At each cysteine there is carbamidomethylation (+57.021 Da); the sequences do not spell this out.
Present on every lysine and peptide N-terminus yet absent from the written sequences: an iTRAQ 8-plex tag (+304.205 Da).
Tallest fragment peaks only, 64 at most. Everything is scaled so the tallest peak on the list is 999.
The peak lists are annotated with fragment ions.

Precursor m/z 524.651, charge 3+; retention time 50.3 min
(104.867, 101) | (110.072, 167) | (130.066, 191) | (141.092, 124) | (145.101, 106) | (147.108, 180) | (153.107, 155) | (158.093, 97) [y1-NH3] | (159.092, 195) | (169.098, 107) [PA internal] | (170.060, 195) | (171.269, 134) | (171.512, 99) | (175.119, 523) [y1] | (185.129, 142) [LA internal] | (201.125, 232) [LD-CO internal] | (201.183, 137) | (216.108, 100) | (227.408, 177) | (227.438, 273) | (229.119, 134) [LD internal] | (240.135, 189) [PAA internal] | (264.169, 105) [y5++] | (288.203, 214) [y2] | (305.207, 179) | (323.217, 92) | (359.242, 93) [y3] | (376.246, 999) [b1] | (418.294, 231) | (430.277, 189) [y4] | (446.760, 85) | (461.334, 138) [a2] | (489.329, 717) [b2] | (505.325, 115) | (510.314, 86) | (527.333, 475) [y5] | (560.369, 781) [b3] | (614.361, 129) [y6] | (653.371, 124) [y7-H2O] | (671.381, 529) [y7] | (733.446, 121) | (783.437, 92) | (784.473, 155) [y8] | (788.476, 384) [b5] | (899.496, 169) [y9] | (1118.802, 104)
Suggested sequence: ALALDLGSPAALR 0.99
Molecular formula: C63[13C]7H122N19[15N]O20
Bonds covered: 12 of 12
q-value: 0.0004
Stretches of unproven order: none

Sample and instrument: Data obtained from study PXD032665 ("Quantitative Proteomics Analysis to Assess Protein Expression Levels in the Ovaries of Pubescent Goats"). In terms of species, the sample is from Capra hircus. The sample: strain: Anhui white goat; material: ovary; itraq mix: prepubertal and pubertal ovaries. Proteolysis: trypsin. Acquisition instrument: Q Exactive HF.